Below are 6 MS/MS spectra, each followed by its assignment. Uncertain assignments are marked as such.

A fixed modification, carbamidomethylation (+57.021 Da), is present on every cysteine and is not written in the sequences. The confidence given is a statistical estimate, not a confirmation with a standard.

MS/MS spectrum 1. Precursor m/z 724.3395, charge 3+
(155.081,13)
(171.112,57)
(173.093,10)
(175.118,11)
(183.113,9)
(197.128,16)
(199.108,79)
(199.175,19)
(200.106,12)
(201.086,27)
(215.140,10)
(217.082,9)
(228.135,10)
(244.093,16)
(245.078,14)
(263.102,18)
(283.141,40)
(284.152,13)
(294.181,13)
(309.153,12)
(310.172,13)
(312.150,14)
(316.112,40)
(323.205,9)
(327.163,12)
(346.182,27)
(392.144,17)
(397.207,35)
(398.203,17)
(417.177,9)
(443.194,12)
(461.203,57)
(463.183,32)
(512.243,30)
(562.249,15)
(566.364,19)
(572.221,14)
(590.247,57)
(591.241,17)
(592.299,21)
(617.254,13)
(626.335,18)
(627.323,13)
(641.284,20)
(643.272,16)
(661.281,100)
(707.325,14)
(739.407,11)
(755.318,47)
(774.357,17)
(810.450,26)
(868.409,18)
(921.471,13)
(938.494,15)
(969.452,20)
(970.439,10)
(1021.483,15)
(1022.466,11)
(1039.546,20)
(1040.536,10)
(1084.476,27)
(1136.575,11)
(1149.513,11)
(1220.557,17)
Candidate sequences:
1. (+26)-TAFDEAIAELDTLNEDSYK - good, 90%
Explained intensity: 64%
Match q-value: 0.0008
Order taken from the database: A8-L10, Y18-K19
Peak annotations: 661.281 b6 | 199.108 b2 | 590.247 b5 | 171.112 a2 | 461.203 b4 | 755.318 y6 | 316.112 internal-DEA | 397.207 y3 | 463.183 internal-AFDE | 512.243 y4 | 346.182 b3 | 1084.476 y9 | 201.086 internal-EA | 641.284 y5 | 969.452 y8 | 868.409 y7 | 263.102 internal-FD | 774.357 b7 | 392.144 internal-FDE | 244.093 internal-NE | 197.128 internal-TL-H2O | 643.272 b6-H2O | 562.249 a5 | 245.078 internal-DE | 310.172 y2 | 443.194 b4-H2O | 1022.466 y18^2 | 215.140 internal-TL | 228.135 internal-LN | 173.093 internal-EA-CO | 217.082 internal-DT

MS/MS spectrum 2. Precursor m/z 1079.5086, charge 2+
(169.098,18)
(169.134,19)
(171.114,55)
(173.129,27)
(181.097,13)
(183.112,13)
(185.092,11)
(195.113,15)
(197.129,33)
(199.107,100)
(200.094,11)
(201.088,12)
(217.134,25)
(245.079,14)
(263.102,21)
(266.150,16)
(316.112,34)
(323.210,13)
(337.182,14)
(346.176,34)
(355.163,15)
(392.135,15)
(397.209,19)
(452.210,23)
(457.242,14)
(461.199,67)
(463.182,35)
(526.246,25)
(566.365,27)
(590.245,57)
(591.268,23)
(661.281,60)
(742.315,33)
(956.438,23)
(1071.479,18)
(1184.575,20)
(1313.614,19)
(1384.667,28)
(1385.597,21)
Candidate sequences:
1. (+26)-TAFDEAIAELDTLSEESYK - good, 90%
Explained intensity: 65%
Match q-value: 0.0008
Order taken from the database: T1-A2, T12-L13, S14-E15, S17-K19
Peak annotations: 199.107 b2 | 461.199 b4 | 661.281 b6 | 590.245 b5 | 171.114 a2 | 463.182 internal-AFDE | 316.112 internal-DEA | 346.176 b3 | 742.315 y6 | 1384.667 y12 | 526.246 y4 | 956.438 y8 | 263.102 internal-FD | 1184.575 y10 | 397.209 y3 | 1313.614 y11 | 1071.479 y9 | 181.097 b2-H2O | 201.088 internal-EA

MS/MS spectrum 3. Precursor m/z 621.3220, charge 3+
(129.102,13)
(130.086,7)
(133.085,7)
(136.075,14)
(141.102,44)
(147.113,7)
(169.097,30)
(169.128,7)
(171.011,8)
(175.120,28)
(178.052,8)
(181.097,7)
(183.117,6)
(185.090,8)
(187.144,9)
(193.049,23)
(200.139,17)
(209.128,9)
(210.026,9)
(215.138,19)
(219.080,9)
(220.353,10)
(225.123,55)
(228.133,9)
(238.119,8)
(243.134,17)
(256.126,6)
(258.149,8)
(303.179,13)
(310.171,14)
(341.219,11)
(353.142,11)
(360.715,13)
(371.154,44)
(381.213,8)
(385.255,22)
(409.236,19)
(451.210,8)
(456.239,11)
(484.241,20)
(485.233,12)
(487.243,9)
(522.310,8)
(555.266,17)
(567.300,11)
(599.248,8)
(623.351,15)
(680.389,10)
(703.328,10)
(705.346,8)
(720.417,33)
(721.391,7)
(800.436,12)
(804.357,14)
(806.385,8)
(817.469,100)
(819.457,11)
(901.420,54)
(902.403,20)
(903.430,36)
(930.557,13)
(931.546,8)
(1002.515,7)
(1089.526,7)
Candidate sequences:
1. (+26)-AASDIAM(ox)TELPPTHPIR - good, 90%
Explained intensity: 55%
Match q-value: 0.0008
Order taken from the database: A1-A2, M7-E9, P15-I16
Peak annotations: 817.469 y7 | 225.123 internal-EL-H2O | 371.154 b4 | 141.102 a2 | 720.417 y6 | 169.097 b2 | 175.120 y1 | 385.255 y3 | 484.241 b5 | 409.236 y7^2 | 215.138 internal-EL-CO | 555.266 b6 | 243.134 internal-EL | 623.351 y5 | 303.179 y5-H2O^2 | 360.715 y6^2 | 930.557 y8 | 800.436 y7-NH3 | 353.142 b4-H2O | 228.133 a3 | 219.080 internal-AM(ox) | 238.119 b3-H2O | 522.310 y4 | 256.126 b3

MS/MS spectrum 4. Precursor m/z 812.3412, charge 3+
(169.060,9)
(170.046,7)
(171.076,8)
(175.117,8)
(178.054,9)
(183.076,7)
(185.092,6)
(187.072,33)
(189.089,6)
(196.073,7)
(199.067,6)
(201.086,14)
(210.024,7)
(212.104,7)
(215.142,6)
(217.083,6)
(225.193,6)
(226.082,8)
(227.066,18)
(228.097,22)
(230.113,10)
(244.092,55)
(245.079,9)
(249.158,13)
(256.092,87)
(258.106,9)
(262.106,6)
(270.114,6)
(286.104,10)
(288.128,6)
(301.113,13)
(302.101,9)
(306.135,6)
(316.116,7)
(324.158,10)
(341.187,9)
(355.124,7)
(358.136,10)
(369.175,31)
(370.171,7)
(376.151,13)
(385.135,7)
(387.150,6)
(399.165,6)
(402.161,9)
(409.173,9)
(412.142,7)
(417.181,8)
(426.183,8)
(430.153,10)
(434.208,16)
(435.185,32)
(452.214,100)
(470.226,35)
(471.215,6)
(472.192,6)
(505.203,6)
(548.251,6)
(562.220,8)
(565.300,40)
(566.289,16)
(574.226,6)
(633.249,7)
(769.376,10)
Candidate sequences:
1. (+26)-DNLTLWTSDTQGDEAEAGEGGEN - tentative, 40%
2. anything else - tentative, 60%
Peak annotations: 452.214 b4-H2O | 256.092 b2 | 244.092 y2-H2O | 565.300 b5-H2O | 470.226 b4 | 187.072 internal-GE | 369.175 b3 | 228.097 a2 | 566.289 b5-NH3 | 201.086 internal-EA | 376.151 y4 | 301.113 y3-H2O | 230.113 internal-TQ | 358.136 y4-H2O | 769.376 b6 | 302.101 y3-NH3 | 169.060 internal-GE-H2O | 245.079 y2-NH3 | 341.187 a3 | 402.161 internal-DTQG | 171.076 internal-TS-H2O | 562.220 y6 | 316.116 internal-DEA | 183.076 internal-EA-H2O | 212.104 internal-TQ-H2O | 633.249 y7 | 387.150 internal-EAGE | 217.083 internal-DT | 189.089 internal-TS | 262.106 y2

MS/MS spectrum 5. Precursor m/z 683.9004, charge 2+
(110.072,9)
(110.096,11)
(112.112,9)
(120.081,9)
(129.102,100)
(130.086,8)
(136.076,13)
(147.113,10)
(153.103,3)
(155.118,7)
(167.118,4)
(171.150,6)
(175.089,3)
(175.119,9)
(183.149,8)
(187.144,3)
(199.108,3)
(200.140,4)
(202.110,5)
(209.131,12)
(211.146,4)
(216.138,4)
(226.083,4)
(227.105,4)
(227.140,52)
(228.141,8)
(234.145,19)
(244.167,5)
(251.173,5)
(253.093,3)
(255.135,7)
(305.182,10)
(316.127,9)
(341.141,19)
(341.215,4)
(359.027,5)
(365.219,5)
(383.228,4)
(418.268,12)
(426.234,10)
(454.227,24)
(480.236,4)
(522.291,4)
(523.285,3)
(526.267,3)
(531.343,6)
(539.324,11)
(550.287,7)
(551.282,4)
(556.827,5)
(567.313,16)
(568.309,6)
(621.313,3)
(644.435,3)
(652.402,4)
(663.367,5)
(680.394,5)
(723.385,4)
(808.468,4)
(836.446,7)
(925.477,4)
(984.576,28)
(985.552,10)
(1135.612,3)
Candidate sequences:
1. (+26)-DLKPENLLLASK - fair, 80%
2. anything else - speculative, 20%
Peak annotations: 129.102 y1-H2O | 227.140 a2 | 984.576 y9 | 454.227 internal-PENL | 234.145 y2 | 567.313 internal-PENLL | 418.268 y4 | 305.182 y3 | 147.113 y1 | 228.141 a2 isotope | 130.086 y1-NH3 | 255.135 b2 | 836.446 b7 | 531.343 y5 | 365.219 b3-H2O | 680.394 internal-PENLLL | 383.228 b3 | 216.138 y2-H2O | 644.435 y6

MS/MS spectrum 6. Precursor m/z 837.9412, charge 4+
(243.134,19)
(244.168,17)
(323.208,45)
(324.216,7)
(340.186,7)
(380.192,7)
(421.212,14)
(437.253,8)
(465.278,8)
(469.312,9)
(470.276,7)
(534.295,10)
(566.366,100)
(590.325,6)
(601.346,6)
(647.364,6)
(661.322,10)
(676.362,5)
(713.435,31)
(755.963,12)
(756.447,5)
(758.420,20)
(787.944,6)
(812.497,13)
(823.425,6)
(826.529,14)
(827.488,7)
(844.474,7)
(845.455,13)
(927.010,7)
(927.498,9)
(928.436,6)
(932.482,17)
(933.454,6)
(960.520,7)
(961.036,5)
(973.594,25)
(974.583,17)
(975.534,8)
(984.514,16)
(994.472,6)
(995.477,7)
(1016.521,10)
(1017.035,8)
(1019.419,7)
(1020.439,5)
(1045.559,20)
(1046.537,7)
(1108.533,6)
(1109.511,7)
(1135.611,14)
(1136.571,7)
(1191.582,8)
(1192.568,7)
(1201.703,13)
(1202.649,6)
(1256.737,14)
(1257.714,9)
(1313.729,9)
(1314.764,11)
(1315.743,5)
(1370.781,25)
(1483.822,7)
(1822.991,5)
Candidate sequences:
1. (ac)-TVAPSTCSKPTCPPPELLGGPSVFIFPPKPK - speculative, 30%
2. anything else - fair, 70%
Peak annotations: 566.366 y5 | 323.208 internal-PPK | 713.435 y6 | 973.594 y8 | 1370.781 y13 | 243.134 b2 | 244.168 y2 | 1256.737 y11 | 421.212 internal-PPPE | 826.529 y7 | 534.295 internal-PPPEL | 469.312 y4 | 470.276 internal-FPPK | 340.186 internal-PEL | 933.454 b17^2

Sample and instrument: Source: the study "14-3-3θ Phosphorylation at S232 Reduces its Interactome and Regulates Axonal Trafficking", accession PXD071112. Sample organism: Mus musculus. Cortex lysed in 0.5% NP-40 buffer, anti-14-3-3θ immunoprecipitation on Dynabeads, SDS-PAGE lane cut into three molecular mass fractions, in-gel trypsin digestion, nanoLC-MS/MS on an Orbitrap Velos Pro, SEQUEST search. Protein cleavage by trypsin. Mass spectrometer LTQ Orbitrap Velos, fragmentation HCD.